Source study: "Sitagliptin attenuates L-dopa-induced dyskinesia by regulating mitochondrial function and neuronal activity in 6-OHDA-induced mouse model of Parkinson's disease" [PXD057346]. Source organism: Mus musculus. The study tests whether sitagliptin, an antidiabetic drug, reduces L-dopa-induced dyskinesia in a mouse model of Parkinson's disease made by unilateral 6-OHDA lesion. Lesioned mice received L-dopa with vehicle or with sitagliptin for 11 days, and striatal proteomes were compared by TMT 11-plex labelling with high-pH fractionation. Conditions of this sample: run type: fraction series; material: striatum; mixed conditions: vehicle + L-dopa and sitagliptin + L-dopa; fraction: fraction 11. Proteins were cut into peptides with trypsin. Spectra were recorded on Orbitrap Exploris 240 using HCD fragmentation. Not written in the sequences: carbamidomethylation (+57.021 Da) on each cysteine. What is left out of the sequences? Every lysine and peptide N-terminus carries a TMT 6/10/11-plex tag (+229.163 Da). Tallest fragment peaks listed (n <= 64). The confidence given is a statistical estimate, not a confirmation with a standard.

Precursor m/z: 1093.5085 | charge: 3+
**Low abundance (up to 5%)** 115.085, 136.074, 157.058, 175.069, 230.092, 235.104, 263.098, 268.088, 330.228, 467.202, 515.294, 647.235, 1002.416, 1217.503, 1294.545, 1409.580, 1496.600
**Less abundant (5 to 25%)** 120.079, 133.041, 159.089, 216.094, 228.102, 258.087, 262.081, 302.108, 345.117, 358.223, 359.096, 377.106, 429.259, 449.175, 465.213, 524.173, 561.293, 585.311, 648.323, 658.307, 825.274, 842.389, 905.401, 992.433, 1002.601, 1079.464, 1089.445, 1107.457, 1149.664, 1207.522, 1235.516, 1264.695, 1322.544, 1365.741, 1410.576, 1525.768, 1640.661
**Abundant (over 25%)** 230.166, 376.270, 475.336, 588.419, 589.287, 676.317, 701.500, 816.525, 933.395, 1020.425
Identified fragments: imm(F) 120.079 | imm(C(cam)) 133.041 | internal SS-H2O 157.058 | imm(W) 159.089 | internal SS 175.069 | internal SQ 216.094 | internal PC-CO 230.092 | intact tag 230.166 | internal DF-CO 235.104 | internal PC 258.087 | internal CT 262.081 | internal DF 263.098 | internal WD 302.108 | a1 330.228 | internal CSP 345.117 | b1 358.223 | internal CTD-H2O 359.096 | y1 376.270 | internal CTD 377.106 | b2 429.259 | internal DFW 449.175 | y2 475.336 | internal CTDF 524.173 | a3 561.293 | y3 588.419 | b3 589.287 | internal PCSSQS 647.235 | a4 648.323 | b4-H2O 658.307 | b4 676.317 | y4 701.500 | y5 816.525 | a6 905.401 | b6 933.395 | a7 992.433 | b7-H2O 1002.416 | y6 1002.601 | b7 1020.425 | a8 1079.464 | b8-H2O 1089.445 | b8 1107.457 | y7 1149.664 | a9 1207.522 | b9-H2O 1217.503 | b9 1235.516 | y8 1264.695 | a10 1294.545 | b10 1322.544 | y9 1365.741 | b11 1409.580 | b11 isotope 1410.576 | b12 1496.600 | y10 1525.768 | b14 1640.661
ID: QACSPCSSQSSSSGICTDFWDLLVK
Confidence: 0.99
Monoisotopic mass: 3277.5459 Da
Backbone bonds with an ion: 22 of 24
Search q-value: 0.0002
From protein: E3 ubiquitin-protein ligase HUWE1 (Huwe1, Q7TMY8)
Protein positions: 3371-3395
Organism: Mus musculus
Residues whose order the peaks leave open: P5-C6, S13-G14